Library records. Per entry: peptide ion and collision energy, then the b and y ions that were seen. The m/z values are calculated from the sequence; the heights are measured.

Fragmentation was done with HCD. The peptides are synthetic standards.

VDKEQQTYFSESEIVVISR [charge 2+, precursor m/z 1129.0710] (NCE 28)
175.119  18 "y1"
262.151  41 "y2"
343.198  16 "b3"
375.235  38 "y3"
472.240  42 "b4"
474.303  55 "y4"
573.372  32 "y5"
600.299  32 "b5"
686.456  21 "y6"
728.357  42 "b6"
829.405  13 "b7"
902.531  36 "y8"
992.468  15 "b8"
1022.023  61 "y17++"
1031.573  17 "y9"
1079.537  37 "y18++"
1118.605  100 "y10"
1139.537  17 "b9"
1265.674  99 "y11"
1355.611  14 "b11"
1428.737  80 "y12"
1529.785  79 "y13"
1657.843  51 "y14"
1684.770  15 "b14"
1783.839  16 "b15"
1785.902  38 "y15"
1914.944  20 "y16"

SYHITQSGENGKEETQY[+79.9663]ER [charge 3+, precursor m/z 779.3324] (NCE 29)
175.119  3 "y1"
388.162  67 "b3"
501.246  26 "b4"
547.191  3 "y3"
602.293  9 "b5"
610.253  7 "y9++"
667.275  9 "y10++"
675.250  3 "y4"
716.329  3 "b13++"
730.352  3 "b6"
760.307  9 "y12++"
776.297  15 "y5"
803.823  21 "y13++"
867.852  7 "y14++"
905.340  8 "y6"
918.376  100 "y15++"
974.918  67 "y16++"
1003.448  8 "b9"
1034.383  18 "y7"
1043.447  16 "y17++"
1081.439  3 "b18++"
1174.512  2 "b11"
1219.499  3 "y9"

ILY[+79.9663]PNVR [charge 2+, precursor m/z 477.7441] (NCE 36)
175.119  17 "y1"
227.175  15 "b2"
243.145  4 "y4++"
274.187  7 "y2"
388.230  4 "y3"
421.202  8 "y6++"
470.205  5 "b3"
485.283  100 "y4"
728.313  53 "y5"
841.397  32 "y6"